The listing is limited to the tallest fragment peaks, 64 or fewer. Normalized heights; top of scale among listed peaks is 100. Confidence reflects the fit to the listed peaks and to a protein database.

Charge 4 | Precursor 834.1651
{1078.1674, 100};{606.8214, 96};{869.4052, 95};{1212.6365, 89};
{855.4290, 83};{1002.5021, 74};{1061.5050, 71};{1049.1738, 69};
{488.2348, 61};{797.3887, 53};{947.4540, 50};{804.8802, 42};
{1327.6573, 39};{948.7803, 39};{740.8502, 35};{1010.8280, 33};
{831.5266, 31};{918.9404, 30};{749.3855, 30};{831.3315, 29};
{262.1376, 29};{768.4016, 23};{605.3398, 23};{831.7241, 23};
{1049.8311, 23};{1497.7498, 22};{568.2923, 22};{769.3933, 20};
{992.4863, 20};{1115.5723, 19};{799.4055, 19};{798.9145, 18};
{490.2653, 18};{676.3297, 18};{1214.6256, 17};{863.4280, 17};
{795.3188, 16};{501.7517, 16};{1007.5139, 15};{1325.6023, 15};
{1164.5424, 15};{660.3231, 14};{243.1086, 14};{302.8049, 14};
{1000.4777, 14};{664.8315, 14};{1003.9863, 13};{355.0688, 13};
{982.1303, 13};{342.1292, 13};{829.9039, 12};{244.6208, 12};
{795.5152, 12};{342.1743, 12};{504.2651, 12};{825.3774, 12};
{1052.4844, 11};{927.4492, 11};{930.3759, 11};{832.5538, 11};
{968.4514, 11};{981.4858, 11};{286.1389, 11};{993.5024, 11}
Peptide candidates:
#1 SVSETRHPLQSEEQEVGIDPLFSYSNKTR | 99%
Molecular formula: C143H225N41O51 | Error: +1.2 ppm | Explained intensity: 60% | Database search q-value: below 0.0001 | Stretches of unproven order: S1-V2, S3-R6, P8-L9, S11-E12, S25-R29
Peak labels:
y(5)	605.34
y(6)	768.40
y(7)	855.43
y(8)	1002.50
y(8)^2	501.75
y(9)	1115.57
y(10)	1212.64
y(10)^2	606.82
y(11)	1327.66
y(13)	1497.75
y(13)^2	749.39
y(14)^2	798.91
y(15)^2	863.43
y(27)^3	1049.83
b(6)	660.32
b(7)	797.39
b(9)	1007.51
b(9)^2	504.27
b(10)^2	568.29
b(12)^2	676.33
b(13)^2	740.85
b(14)^2	804.88
b(15)^2	869.41
b(16)^2	918.94
b(17)^2	947.45
b(18)^2	1003.99
b(19)^2	1061.51
b(19)-H2O^2	1052.48
a(7)	769.39
precursor-NH3^4	829.90
internal EVG	286.14

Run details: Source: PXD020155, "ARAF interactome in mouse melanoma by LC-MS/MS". organism=Mus musculus. Recorded for this sample: strain: NRAS-mutated mouse melanoma cells; material: cultured melanoma cells; medium: HAM F-12 with 10% fetal bovine serum; extract: anti-ARAF immunoprecipitation, on-bead tryptic digest. Protease: trypsin. Fragmentation was carried out by HCD, with Q Exactive HF-X as the instrument.